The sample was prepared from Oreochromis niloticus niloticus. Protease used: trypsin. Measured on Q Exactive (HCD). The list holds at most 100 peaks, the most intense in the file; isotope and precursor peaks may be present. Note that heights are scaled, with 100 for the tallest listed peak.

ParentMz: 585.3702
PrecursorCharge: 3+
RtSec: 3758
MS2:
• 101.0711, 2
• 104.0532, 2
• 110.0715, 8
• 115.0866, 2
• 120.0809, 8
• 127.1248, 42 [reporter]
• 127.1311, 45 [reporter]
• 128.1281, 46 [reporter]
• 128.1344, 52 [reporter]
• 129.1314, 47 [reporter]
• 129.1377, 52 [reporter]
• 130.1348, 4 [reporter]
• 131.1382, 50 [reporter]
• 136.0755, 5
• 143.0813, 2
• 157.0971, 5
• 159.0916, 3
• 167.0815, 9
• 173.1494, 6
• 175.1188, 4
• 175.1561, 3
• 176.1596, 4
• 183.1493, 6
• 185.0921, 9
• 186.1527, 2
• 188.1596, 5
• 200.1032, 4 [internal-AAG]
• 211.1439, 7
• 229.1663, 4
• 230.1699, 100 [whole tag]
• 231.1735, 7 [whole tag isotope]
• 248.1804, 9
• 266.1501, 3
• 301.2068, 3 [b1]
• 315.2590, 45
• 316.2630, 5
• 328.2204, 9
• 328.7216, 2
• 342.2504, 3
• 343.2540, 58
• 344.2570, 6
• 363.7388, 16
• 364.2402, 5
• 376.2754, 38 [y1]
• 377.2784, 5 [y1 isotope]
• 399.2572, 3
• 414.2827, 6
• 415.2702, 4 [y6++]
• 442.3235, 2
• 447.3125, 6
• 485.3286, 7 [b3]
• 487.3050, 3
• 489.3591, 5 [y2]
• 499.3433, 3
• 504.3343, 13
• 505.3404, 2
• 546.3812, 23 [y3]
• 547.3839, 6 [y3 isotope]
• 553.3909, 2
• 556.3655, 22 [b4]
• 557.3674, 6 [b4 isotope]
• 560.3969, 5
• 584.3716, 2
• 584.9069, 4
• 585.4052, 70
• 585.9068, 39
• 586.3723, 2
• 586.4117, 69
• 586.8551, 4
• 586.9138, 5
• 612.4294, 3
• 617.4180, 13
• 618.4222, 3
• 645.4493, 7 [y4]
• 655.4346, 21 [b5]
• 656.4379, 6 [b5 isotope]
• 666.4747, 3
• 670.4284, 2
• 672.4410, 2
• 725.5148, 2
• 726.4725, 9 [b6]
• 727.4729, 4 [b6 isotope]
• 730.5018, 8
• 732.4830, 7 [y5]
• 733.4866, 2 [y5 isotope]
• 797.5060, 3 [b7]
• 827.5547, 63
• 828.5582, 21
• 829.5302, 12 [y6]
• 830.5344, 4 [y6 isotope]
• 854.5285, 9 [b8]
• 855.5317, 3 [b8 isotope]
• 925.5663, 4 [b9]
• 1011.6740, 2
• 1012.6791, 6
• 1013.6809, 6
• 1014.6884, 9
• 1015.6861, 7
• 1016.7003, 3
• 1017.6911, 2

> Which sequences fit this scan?
[TMT6plex]-ALAAVAAGAPSVGIK[TMT6plex] [99%]

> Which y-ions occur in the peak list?
y1, y2, y3, y4, y5 and y6.

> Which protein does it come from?
Proteasome subunit alpha type (PSMA2, I3JJY5), residues 25 to 39.

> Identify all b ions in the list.
b1, b3, b4, b5, b6, b7, b8 and b9.

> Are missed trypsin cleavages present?
None present.